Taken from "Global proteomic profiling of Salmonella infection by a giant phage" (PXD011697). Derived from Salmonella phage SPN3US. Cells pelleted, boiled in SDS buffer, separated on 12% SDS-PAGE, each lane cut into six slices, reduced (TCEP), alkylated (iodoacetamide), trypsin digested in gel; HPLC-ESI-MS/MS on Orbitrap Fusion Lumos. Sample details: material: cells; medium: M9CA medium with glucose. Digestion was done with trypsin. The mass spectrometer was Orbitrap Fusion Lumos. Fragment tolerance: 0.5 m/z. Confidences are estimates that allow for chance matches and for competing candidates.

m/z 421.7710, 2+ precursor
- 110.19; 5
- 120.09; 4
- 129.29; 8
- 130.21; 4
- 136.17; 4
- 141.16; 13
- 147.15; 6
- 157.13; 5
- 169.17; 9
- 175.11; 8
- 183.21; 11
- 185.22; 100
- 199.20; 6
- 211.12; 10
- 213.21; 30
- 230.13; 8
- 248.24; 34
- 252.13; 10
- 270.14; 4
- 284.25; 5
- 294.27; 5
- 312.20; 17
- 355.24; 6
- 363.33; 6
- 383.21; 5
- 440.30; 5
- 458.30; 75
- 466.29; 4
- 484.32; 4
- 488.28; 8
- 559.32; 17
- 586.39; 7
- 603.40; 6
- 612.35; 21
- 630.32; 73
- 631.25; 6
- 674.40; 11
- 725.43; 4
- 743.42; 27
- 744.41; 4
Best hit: VLATPITK
Confidence in the match: almost certain
PTMs: none
Molecular formula: C39H71N9O11
Calculated mass: 841.5273 Da
Share of listed intensity explained: 70%
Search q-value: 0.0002
Species: Salmonella phage
Observed mass: 841.527 Da
Marked peaks:
- 110.19; 5 [unassigned]
- 120.09; 4 [unassigned]
- 129.29; 8 [unassigned]
- 130.21; 4 [unassigned]
- 136.17; 4 [unassigned]
- 141.16; 13 [unassigned]
- 147.15; 6 [y1+]
- 157.13; 5 [unassigned]
- 169.17; 9 [unassigned]
- 175.11; 8 [unassigned]
- 183.21; 11 [unassigned]
- 185.22; 100 [a2+]
- 199.20; 6 [unassigned]
- 211.12; 10 [unassigned]
- 213.21; 30 [b2+]
- 230.13; 8 [y2-H2O+ or y4++]
- 248.24; 34 [y2+]
- 252.13; 10 [unassigned]
- 270.14; 4 [unassigned]
- 284.25; 5 [b3+]
- 294.27; 5 [unassigned]
- 312.20; 17 [unassigned]
- 355.24; 6 [unassigned]
- 363.33; 6 [unassigned]
- 383.21; 5 [unassigned]
- 440.30; 5 [y4-H2O+]
- 458.30; 75 [y4+]
- 466.29; 4 [unassigned]
- 484.32; 4 [unassigned]
- 488.28; 8 [unassigned]
- 559.32; 17 [y5+]
- 586.39; 7 [unassigned]
- 603.40; 6 [unassigned]
- 612.35; 21 [y6-H2O+]
- 630.32; 73 [y6+]
- 631.25; 6 [y6+ 13C]
- 674.40; 11 [unassigned]
- 725.43; 4 [y7-H2O+]
- 743.42; 27 [y7+]
- 744.41; 4 [y7+ 13C]